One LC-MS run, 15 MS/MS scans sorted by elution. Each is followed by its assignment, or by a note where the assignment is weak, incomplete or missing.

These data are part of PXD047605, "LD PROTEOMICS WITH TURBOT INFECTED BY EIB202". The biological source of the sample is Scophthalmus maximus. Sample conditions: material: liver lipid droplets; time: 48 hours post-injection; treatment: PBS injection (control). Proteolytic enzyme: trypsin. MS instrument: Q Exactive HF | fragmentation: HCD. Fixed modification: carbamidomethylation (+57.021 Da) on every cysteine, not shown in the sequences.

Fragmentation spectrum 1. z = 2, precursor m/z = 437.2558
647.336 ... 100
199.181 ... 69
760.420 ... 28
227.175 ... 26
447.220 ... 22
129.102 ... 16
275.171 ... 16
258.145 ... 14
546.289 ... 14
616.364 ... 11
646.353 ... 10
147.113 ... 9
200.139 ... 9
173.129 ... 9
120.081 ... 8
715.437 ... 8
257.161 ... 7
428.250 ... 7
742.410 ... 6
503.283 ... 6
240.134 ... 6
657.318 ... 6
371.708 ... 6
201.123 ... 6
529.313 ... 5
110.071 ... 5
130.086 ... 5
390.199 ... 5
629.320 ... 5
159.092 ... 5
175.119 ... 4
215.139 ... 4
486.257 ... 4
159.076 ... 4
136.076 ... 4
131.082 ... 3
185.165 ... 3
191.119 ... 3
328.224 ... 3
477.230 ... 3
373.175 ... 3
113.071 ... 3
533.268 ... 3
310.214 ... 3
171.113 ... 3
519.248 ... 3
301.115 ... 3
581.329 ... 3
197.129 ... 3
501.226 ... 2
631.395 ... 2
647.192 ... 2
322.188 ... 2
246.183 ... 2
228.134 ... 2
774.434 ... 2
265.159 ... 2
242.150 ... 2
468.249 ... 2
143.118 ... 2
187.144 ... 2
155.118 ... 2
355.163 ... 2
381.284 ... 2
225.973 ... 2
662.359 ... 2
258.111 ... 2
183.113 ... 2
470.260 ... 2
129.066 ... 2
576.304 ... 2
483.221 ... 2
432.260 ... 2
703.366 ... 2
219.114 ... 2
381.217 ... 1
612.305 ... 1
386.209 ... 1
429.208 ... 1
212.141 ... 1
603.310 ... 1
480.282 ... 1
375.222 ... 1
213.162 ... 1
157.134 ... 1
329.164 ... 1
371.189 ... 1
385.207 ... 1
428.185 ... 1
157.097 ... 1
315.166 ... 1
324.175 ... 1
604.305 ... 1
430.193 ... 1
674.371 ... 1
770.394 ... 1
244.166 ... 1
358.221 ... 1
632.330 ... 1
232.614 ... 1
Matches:
1. ILTVGDQK: 0.98
Matched intensity: 68%; Cleavages seen: 7 of 7
Peak assignments: 129.102: y1-H2O, 130.086: y1-NH3, 147.113: y1, 157.097: internal-VG, 173.129: internal-TV-CO, 183.113: internal-TV-H2O, 187.144: internal-LT-CO, 197.129: internal-LT-H2O, 199.181: a2, 201.123: internal-TV, 215.139: internal-LT, 227.175: b2, 257.161: y2-H2O, 258.145: y2-NH3, 275.171: y2, 301.115: internal-GDQ, 310.214: b3-H2O, 315.166: y6-H2O²⁺, 324.175: y6²⁺, 328.224: b3, 371.708: y7-H2O²⁺, 373.175: y3-NH3, 390.199: y3, 428.250: prec-H2O²⁺, 429.208: y4-H2O, 430.193: y4-NH3, 447.220: y4, 546.289: y5, 581.329: b6-H2O, 629.320: y6-H2O, 647.336: y6, 742.410: y7-H2O, 760.420: y7

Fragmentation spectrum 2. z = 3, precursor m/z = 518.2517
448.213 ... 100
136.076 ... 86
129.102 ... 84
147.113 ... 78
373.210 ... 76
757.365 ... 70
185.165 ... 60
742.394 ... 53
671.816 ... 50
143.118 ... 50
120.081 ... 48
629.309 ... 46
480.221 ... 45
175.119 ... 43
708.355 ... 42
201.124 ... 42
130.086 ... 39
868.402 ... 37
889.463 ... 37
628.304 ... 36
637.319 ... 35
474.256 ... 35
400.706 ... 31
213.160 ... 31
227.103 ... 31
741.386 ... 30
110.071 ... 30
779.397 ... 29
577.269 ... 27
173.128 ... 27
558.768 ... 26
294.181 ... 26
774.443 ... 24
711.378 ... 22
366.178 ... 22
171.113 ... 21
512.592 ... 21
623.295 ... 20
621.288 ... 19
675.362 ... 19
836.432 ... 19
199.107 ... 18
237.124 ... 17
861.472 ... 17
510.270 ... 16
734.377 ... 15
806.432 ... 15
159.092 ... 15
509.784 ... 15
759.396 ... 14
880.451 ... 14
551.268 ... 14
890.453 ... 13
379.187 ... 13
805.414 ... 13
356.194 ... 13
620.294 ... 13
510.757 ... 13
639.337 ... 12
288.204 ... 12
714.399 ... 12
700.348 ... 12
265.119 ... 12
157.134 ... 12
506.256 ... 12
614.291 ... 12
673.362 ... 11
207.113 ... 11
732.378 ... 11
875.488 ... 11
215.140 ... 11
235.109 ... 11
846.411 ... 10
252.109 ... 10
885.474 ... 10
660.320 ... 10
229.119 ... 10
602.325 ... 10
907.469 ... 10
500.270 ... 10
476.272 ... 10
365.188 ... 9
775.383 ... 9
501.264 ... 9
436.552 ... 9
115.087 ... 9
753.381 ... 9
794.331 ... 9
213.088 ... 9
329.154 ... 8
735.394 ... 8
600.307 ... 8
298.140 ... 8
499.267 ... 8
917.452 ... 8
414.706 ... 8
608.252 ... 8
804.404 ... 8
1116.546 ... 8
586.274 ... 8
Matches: no reliable match

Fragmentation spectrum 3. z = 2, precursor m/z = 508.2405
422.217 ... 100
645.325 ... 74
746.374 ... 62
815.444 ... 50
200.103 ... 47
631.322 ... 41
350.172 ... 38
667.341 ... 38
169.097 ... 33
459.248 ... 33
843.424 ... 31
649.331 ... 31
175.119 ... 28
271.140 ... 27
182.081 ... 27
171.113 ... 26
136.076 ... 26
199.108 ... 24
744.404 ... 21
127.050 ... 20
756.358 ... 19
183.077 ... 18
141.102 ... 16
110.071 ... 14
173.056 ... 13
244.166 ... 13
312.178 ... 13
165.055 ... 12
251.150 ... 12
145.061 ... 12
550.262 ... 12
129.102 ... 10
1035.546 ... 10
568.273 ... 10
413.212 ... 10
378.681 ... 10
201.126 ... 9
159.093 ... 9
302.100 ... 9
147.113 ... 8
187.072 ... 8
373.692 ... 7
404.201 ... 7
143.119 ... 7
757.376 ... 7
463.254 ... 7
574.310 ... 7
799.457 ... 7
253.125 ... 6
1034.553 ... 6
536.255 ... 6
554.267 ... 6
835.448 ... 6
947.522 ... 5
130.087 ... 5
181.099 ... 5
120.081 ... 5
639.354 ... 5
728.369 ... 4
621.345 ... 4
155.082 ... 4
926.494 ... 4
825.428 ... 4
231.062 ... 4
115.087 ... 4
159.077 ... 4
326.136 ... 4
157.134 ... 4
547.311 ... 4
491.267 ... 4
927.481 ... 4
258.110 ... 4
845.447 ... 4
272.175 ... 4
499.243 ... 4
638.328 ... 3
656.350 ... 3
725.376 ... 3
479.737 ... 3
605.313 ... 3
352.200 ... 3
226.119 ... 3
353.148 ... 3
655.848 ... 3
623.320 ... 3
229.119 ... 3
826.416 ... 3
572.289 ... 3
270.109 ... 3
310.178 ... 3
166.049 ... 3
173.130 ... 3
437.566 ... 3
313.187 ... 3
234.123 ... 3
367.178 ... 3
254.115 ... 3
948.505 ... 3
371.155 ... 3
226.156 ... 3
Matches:
1. GDPTWFHR: 0.98
Matched intensity: 34%; Cleavages seen: 7 of 7
Peak assignments: 110.071: imm. H, 120.081: imm. F, 145.061: a2, 159.093: imm. W, 173.056: b2, 175.119: y1, 270.109: b3, 312.178: y2, 353.148: b4-H2O, 371.155: b4, 373.692: y5²⁺, 413.212: y6-H2O²⁺, 422.217: y6²⁺, 459.248: y3, 479.737: y7²⁺, 645.325: y4, 728.369: y5-H2O, 746.374: y5, 843.424: y6

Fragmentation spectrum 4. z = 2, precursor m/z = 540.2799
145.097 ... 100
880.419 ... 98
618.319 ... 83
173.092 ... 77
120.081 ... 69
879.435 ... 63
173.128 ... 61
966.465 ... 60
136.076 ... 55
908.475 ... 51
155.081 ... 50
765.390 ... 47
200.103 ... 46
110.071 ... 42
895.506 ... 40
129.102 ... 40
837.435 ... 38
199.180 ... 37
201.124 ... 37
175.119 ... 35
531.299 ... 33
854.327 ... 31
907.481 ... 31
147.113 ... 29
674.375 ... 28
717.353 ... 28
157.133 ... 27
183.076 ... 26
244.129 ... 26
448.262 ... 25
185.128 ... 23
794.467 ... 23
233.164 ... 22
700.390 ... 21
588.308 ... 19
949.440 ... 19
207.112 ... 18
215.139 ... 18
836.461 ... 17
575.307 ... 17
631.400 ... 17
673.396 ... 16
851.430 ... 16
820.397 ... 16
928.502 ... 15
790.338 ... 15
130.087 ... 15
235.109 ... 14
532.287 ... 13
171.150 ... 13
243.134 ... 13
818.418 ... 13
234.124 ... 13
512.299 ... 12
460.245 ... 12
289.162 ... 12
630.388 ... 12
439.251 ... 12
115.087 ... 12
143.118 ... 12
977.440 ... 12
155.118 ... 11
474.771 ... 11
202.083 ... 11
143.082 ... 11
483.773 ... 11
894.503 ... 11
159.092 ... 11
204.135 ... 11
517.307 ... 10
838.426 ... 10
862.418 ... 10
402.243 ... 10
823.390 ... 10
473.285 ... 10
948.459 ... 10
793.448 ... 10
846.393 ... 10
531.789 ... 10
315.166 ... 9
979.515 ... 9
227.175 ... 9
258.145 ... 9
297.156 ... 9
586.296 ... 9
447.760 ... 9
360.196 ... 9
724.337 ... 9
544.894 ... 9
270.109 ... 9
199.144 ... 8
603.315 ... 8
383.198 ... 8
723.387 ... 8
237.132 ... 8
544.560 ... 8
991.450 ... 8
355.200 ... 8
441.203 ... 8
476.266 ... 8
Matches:
1. LSNFSEINR: 0.95
Matched intensity: 24%; Cleavages seen: 7 of 8
Peak assignments: 120.081: imm. F, 173.128: a2, 175.119: y1, 201.124: b2, 289.162: y2, 297.156: b3-H2O, 315.166: b3, 383.198: y6²⁺, 402.243: y3, 618.319: y5, 765.390: y6, 879.435: y7, 948.459: y8-H2O, 949.440: y8-NH3, 966.465: y8

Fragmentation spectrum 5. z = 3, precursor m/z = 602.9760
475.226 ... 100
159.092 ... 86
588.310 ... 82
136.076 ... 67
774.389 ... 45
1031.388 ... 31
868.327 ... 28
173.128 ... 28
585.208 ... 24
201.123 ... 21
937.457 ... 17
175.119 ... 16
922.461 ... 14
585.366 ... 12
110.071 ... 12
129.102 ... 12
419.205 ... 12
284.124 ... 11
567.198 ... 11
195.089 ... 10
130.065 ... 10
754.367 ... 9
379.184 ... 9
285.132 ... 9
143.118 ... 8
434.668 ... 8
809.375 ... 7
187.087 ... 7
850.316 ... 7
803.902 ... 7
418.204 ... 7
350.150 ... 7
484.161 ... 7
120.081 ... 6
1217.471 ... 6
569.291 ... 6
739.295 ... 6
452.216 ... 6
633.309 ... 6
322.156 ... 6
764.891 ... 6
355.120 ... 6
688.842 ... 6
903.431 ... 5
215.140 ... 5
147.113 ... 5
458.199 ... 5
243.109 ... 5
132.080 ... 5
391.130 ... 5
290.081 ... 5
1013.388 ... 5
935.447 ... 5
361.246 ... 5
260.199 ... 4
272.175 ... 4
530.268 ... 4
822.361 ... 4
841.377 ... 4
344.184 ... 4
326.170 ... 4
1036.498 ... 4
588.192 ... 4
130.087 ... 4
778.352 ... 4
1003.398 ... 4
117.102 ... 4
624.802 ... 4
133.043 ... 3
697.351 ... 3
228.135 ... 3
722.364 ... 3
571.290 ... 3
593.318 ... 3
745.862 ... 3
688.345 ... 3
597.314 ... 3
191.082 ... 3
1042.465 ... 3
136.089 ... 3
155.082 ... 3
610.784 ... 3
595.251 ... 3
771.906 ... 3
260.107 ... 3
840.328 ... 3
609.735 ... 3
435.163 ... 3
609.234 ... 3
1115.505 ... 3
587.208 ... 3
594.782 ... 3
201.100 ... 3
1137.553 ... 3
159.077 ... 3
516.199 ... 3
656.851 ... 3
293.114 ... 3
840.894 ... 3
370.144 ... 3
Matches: unknown
Seems to contain ions of: GHCETPGEYWLGNER (3+, m/z 602.26): 175.119: y1, 195.089: b2, 355.120: b3, 418.204: y3, 475.226: y4, 484.161: b4, 585.208: b5, 588.310: y5, 774.389: y6, 868.327: b8, 937.457: y7, 1031.388: b9, 1217.471: b10

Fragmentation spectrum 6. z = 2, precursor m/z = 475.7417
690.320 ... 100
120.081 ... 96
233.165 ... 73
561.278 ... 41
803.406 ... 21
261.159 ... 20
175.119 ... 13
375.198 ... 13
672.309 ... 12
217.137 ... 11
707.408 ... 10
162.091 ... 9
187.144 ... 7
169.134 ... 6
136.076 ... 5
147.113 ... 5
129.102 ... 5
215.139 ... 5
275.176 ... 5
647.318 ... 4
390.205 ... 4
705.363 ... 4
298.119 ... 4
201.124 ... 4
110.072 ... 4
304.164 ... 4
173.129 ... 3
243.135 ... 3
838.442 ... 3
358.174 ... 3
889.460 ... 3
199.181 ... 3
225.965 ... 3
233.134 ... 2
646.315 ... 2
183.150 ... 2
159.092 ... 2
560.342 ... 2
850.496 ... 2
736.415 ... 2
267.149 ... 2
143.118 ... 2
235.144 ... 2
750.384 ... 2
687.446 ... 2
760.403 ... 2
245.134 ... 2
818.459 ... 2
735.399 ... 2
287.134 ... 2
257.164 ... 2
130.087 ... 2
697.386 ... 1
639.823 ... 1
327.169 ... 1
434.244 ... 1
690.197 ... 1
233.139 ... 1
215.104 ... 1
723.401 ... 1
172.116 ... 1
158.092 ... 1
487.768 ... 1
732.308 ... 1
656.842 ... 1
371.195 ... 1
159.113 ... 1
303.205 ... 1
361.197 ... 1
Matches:
1. FLEWAER: 0.98
Matched intensity: 74%; Cleavages seen: 6 of 6
Peak assignments: 120.081: imm. F, 158.092: y1-NH3, 159.092: imm. W, 175.119: y1, 215.139: internal-LE-CO, 233.165: a2, 243.135: internal-LE, 261.159: b2, 287.134: y2-NH3, 304.164: y2, 358.174: y3-NH3, 375.198: y3, 390.205: b3, 561.278: y4, 647.318: b5, 672.309: y5-H2O, 690.320: y5, 803.406: y6

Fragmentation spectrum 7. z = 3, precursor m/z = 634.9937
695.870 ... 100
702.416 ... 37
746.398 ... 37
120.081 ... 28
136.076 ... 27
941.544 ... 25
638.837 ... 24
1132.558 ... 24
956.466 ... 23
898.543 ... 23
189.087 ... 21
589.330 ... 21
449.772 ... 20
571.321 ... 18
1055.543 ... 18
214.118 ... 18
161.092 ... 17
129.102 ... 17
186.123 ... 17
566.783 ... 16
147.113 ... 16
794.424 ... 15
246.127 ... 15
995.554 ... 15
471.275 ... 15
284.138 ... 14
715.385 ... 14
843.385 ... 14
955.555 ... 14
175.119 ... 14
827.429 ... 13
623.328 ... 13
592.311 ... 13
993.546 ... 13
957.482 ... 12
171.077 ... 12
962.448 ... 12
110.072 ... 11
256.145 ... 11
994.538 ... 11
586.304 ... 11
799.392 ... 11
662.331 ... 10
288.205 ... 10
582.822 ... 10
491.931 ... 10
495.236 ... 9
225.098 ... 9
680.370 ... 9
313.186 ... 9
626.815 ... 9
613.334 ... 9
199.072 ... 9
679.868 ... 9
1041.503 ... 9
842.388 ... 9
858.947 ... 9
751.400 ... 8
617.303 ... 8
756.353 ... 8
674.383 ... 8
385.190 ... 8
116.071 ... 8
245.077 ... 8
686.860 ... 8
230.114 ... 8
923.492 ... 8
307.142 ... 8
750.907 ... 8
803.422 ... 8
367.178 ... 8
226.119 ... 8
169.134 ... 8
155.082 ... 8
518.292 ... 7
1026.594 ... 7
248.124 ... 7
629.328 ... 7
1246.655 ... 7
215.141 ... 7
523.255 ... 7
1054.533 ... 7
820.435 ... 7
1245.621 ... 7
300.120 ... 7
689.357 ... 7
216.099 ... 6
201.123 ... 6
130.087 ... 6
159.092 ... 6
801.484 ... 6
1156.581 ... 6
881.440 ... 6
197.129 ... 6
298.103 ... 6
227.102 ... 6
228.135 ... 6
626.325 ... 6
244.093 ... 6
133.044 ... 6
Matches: unassigned

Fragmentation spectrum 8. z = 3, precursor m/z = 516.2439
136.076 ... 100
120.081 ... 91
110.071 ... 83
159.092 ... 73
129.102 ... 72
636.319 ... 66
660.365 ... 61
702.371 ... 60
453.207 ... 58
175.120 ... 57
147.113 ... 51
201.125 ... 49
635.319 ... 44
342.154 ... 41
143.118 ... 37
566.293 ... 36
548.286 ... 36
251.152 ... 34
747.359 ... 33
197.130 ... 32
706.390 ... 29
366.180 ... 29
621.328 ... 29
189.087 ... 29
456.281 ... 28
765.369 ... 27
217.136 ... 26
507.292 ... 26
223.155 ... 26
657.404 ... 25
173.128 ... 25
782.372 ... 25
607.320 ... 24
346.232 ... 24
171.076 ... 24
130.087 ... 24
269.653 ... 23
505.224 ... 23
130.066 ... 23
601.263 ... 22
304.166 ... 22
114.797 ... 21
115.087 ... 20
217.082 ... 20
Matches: unknown

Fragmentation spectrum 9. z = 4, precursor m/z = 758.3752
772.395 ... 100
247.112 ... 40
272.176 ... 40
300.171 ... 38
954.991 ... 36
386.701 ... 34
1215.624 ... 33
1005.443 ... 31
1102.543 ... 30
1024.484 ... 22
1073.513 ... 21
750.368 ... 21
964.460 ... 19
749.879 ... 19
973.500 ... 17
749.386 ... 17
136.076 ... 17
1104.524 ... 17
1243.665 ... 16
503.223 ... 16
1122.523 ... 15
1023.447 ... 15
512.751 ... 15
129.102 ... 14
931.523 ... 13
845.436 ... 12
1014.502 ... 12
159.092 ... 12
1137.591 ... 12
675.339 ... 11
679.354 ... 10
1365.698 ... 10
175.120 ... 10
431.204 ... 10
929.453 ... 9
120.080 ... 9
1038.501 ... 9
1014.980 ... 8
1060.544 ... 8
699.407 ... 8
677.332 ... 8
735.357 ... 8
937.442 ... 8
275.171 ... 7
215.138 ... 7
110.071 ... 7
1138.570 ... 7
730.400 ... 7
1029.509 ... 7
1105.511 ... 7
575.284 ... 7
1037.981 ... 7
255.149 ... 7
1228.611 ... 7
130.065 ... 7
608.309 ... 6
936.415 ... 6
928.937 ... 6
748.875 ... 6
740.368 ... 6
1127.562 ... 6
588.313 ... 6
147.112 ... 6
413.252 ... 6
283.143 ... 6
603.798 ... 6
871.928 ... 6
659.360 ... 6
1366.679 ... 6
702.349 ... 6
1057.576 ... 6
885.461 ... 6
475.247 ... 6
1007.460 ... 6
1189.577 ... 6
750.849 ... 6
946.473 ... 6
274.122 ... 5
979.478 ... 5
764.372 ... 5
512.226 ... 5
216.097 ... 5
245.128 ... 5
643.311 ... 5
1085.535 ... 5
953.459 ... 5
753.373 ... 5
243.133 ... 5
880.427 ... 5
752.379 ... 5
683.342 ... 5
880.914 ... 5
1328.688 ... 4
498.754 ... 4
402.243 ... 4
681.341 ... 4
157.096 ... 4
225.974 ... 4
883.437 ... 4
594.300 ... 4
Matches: unidentified
Seems to contain ions of: WLIEQDAALAEAGK (2+, m/z 757.90): 147.112: y1, 275.171: y3, 300.171: b2, 413.252: b3, 845.436: y9, 973.500: y10, 1102.543: y11, 1215.624: y12

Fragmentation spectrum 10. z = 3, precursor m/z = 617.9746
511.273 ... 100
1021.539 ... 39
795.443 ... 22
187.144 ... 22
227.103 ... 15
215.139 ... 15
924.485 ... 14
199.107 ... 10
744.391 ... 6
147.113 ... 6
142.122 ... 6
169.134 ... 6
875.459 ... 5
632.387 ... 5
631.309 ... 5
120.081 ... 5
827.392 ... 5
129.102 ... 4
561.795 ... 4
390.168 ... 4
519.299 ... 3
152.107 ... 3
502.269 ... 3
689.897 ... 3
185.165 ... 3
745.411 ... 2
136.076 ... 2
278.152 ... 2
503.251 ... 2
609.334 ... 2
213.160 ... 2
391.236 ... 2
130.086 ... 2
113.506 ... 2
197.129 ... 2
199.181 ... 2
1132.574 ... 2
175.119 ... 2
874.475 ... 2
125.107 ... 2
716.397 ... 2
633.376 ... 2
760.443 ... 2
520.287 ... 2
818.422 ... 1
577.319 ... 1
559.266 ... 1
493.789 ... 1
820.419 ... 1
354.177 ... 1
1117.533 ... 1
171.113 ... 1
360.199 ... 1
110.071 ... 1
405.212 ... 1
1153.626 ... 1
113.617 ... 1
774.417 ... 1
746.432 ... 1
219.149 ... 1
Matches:
1. FGQSTCSSHLQVQLMK selected as M+1: 0.75
2. other: 0.25
Peak assignments: 110.071: imm. H, 120.081: imm. F, 129.102: y1-H2O, 130.086: y1-NH3, 147.113: y1, 278.152: y2, 391.236: y3, 502.269: y4-NH3, 519.299: y4, 746.432: y6, 1153.626: y10-NH3

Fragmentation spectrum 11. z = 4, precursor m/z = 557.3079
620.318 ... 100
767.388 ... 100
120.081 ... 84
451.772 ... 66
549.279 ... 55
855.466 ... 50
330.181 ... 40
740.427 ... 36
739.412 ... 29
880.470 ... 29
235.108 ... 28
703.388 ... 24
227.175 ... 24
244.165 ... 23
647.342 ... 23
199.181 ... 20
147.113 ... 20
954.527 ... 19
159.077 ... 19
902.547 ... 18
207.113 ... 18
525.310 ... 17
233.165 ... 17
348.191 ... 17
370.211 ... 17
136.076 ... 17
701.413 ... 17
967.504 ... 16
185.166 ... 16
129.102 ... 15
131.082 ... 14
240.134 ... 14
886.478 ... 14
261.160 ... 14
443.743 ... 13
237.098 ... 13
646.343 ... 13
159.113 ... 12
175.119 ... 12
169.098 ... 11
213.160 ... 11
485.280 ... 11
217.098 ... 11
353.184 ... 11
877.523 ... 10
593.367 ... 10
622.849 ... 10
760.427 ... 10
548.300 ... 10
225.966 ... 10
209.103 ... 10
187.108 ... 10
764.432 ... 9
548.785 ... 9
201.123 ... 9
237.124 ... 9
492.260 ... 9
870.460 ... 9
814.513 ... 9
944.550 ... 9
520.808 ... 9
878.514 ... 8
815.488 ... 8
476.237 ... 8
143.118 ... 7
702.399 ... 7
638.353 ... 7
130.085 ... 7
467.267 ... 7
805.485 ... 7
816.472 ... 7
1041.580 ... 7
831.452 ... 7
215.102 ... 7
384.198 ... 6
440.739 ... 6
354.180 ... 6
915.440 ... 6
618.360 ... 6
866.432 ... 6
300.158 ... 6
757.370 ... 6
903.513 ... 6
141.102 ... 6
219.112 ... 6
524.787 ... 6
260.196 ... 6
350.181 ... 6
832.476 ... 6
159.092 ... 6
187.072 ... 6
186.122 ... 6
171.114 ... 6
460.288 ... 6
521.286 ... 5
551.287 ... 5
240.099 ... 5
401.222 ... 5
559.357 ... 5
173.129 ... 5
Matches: no confident match
Seems to contain ions of: FSLFAGGM[Oxidation]LR (2+, m/z 557.79): 175.119: y1, 235.108: b2, 348.191: b3, 492.260: y4, 549.279: y5, 620.318: y6, 767.388: y7, 880.470: y8, 967.504: y9

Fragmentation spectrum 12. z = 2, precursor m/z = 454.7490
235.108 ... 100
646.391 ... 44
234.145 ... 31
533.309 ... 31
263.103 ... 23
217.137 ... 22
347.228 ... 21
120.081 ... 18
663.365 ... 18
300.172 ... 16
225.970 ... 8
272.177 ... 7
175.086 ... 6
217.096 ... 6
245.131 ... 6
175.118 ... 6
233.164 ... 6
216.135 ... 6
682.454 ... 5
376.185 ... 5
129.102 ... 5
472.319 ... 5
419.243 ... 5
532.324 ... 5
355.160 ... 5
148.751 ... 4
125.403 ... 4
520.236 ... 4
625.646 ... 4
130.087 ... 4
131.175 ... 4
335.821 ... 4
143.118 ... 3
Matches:
1. DFLWLSK: 0.80
2. other: 0.20
Peak assignments: 120.081: imm. F, 129.102: y1-H2O, 130.087: y1-NH3, 216.135: y2-H2O, 234.145: y2, 235.108: a2, 263.103: b2, 272.177: internal-LW-CO, 300.172: internal-LW, 347.228: y3, 376.185: b3, 533.309: y4, 646.391: y5

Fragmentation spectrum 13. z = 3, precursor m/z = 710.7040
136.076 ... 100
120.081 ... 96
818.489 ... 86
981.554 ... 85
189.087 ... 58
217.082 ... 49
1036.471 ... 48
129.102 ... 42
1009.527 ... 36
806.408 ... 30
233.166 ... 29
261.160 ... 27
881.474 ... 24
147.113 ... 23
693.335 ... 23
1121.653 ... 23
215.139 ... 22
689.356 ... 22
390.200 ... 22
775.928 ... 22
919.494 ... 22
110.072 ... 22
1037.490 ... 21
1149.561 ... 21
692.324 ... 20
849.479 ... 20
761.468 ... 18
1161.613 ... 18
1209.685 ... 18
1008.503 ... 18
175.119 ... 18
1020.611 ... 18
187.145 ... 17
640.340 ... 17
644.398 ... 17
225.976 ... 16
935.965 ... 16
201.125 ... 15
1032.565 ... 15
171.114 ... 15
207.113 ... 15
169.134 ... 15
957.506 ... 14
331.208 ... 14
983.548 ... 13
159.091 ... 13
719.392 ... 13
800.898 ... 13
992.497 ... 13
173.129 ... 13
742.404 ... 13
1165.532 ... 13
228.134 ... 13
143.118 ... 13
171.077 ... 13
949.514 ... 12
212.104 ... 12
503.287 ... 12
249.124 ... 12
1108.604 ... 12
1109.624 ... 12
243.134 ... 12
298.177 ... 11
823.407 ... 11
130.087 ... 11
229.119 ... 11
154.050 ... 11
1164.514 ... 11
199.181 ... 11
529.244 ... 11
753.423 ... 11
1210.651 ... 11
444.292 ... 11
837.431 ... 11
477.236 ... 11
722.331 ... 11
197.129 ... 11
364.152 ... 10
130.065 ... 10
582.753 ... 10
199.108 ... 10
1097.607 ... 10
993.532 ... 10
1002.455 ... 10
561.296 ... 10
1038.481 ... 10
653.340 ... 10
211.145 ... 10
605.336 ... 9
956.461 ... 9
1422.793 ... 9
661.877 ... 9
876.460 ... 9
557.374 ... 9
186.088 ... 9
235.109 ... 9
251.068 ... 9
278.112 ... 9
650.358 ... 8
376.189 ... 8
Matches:
1. SFKPDFGAEGIYGGFLLGVR: 0.90
Matched intensity: 28%; Cleavages seen: 9 of 19
Peak assignments: 120.081: imm. F, 136.076: imm. Y, 175.119: y1, 207.113: a2, 235.109: b2, 278.112: internal-YGG, 331.208: y3, 444.292: y4, 557.374: y5, 761.468: y7, 818.489: y8, 981.554: y9, 1036.471: b10, 1149.561: b11
Likely interfering peptide: LFELILM[Oxidation]EEIR (2+, m/z 711.39): 261.160: b2, 390.200: b3, 503.287: b4, 806.408: y6, 919.494: y7, 1161.613: y9

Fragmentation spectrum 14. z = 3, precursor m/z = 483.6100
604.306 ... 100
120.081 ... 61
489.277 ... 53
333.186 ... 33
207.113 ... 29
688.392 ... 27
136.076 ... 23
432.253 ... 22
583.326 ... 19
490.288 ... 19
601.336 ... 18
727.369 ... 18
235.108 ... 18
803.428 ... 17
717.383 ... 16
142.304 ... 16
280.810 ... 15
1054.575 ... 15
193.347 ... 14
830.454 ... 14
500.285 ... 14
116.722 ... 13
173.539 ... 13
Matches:
1. SFIGITLIDGVTGR: 0.90
Matched intensity: 62%; Cleavages seen: 6 of 13
Peak assignments: 120.081: imm. F, 207.113: a2, 235.108: b2, 333.186: y3, 432.253: y4, 489.277: y5, 500.285: b5-H2O, 601.336: b6-H2O, 604.306: y6, 717.383: y7

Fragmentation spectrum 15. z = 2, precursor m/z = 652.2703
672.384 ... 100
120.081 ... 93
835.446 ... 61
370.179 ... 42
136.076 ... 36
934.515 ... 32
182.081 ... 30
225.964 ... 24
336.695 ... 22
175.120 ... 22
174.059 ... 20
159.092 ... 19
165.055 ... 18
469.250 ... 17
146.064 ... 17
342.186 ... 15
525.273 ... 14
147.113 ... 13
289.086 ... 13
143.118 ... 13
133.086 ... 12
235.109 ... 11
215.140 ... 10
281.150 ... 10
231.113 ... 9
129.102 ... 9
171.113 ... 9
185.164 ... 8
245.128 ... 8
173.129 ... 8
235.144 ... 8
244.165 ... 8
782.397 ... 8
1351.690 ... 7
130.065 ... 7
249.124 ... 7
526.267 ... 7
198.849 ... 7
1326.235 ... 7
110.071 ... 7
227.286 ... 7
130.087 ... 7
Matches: no peptide assigned